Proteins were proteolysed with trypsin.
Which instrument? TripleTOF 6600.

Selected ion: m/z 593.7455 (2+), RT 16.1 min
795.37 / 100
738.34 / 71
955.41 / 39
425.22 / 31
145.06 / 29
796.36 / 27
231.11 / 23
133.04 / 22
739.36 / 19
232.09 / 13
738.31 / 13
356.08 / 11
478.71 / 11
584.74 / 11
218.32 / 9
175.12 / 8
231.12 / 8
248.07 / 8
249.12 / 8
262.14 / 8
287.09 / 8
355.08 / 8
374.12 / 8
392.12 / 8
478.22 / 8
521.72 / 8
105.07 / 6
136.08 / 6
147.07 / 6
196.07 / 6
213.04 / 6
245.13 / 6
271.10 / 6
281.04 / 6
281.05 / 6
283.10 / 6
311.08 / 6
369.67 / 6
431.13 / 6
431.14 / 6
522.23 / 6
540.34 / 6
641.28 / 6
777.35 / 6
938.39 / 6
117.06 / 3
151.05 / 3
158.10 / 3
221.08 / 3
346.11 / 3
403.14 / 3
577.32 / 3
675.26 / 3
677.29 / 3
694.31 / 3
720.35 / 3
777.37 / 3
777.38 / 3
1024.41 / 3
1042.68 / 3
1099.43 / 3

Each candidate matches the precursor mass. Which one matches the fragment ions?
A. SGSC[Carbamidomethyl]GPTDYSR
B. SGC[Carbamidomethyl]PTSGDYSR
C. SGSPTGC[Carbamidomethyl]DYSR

It's A: SGSC[Carbamidomethyl]GPTDYSR. Matched b and y ion counts: 13 for A, 6 for B and 8 for C.

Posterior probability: 0.99
Marked peaks:
175.12,y1
262.14,y2
425.22,y3
641.28,y5
738.34,y6
369.67,y6++
795.37,y7
955.41,y8
521.72,y9++
1099.43,y10
145.06,b2
232.09,b3
392.12,b4
158.10,y1-NH3
245.13,y2-NH3
522.23,y4-H2O
720.35,y6-H2O
777.35,y7-H2O
938.39,y8-NH3
1024.41,y9-H2O
374.12,b4-H2O
431.13,b5-H2O
117.06,a2
584.74,prec-H2O++
248.07,int. SC[Carbamidomethyl]
133.04,immonium C(cam)
739.36,y6 13C
796.36,y7 13C